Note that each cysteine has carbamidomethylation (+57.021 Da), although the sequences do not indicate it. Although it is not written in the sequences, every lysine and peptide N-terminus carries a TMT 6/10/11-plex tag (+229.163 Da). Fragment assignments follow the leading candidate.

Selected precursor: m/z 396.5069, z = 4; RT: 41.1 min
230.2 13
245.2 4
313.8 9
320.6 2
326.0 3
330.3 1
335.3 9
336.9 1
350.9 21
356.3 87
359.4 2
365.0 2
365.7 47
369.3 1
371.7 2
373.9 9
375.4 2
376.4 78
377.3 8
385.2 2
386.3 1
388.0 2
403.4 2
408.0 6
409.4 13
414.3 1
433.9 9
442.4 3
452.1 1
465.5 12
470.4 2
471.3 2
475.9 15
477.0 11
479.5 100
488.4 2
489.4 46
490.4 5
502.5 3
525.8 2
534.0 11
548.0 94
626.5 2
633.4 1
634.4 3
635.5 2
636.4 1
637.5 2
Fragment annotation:
m/z 376.4: y1 +K
m/z 489.4: y2 +L
m/z 245.2: y2++
m/z 626.5: y3 +H
m/z 313.8: y3++
m/z 442.4: y5++ +PC
m/z 350.9: b2++ +LK
m/z 479.5: b4++ +PC
m/z 548.0: b5++ +H
m/z 365.7: b5+++
m/z 377.3: y1 M+1
m/z 490.4: y2 M+1
Best candidate: LKPCHLK (almost certain, 98%)
Modified residues: only the fixed ones
Theoretical neutral mass: 1581.9997 Da
Matched intensity: 64%
Bonds covered: 4 of 6
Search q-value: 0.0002
Protein match: Tetratricopeptide repeat protein 4 (TTC4, O95801)
Position in protein: 146-152
Neutral mass: 1581.998 Da

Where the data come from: Sample: Homo sapiens. The sample: run type: fraction series; strain: Jurkat; material: cells; health: T-cell acute lymphoblastic leukemia cell line; time: 4 hours; tmt channels: vehicle (DMSO) x3, ALV1 1 µM, ALV2 1 µM; fraction: 18. Proteolysis: trypsin. Tandem mass spectra were obtained on Orbitrap Fusion Lumos by means of CID fragmentation. Fragments were measured at unit resolution, so match them within 0.5 m/z.